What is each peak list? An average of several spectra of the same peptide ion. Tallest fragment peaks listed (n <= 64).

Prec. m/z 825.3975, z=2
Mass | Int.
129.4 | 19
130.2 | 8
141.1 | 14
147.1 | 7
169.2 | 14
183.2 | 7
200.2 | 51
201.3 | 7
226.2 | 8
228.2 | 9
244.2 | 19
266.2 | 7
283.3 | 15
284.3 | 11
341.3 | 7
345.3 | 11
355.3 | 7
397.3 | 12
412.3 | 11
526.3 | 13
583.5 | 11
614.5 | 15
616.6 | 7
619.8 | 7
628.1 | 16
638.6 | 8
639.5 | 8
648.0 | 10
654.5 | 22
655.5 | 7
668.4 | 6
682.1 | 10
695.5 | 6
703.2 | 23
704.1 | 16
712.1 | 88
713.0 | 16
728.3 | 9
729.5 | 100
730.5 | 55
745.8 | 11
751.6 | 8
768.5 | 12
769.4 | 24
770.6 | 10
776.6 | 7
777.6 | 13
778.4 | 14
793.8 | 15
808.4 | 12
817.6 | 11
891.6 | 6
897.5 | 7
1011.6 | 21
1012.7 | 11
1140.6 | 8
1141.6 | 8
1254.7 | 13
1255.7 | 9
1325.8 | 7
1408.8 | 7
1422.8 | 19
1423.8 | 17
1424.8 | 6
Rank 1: NLPANENQDAGELHK, 99%
Theoretical neutral mass: 1648.7805 Da
Bond coverage: 14 of 14
Stretches of unproven order: none
Assigned peaks: 147.1 y1 | 284.3 y2 | 397.3 y3 | 526.3 y4 | 583.5 y5 | 654.5 y6 | 769.4 y7 | 897.5 y8 | 1011.6 y9 | 1140.6 y10 | 1254.7 y11 | 628.1 y11++ | 1325.8 y12 | 1422.8 y13 | 712.1 y13++ | 768.5 y14++ | 228.2 b2 | 639.5 b6 | 266.2 y2-H2O | 751.6 y7-H2O | 200.2 a2 | 655.5 y6 isotope | 770.6 y7 isotope | 1012.7 y9 isotope | 1255.7 y11 isotope | 1423.8 y13 isotope

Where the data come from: Species: Zea mays. These are HCD spectra. Fragment m/z values are accurate only to about 0.5.